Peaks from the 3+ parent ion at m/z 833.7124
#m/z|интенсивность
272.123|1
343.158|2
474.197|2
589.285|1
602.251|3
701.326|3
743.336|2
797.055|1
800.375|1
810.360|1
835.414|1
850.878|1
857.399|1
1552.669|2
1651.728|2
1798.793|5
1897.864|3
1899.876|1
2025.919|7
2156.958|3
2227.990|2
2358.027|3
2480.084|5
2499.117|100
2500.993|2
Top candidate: AAEAMQVFVNHNSDQGPNGHGYR
Posterior probability: 90%
Chemical formula: C105H155N35O35S
Precursor error: +0.3 ppm
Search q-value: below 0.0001
Explained peaks: 2499.117: p | 2025.919: y18 | 1798.793: y16 | 2156.958: y19 | 701.326: b7 | 1897.864: y17 | 602.251: b6 | 474.197: b5 | 343.158: b4 | 1651.728: y15 | 2227.990: y20 | 1552.669: y14 | 743.336: y20^3 | 589.285: y5 | 272.123: b3 | 857.399: y8 | 800.375: y7

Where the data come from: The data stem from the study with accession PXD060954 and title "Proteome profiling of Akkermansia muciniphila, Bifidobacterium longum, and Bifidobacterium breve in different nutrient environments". The sample comes from Akkermansia muciniphila ATCC BAA-835. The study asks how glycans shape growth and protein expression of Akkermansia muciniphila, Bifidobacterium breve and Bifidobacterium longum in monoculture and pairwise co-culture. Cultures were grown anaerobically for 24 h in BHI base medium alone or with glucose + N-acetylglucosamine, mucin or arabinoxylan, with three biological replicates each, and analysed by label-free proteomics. Recorded for this sample: strain: ATCC BAA-835; treatment: monoculture; medium: BHI base medium; material: cell pellet; time: 24 h. The digest was prepared with trypsin. Data were collected on timsTOF Pro.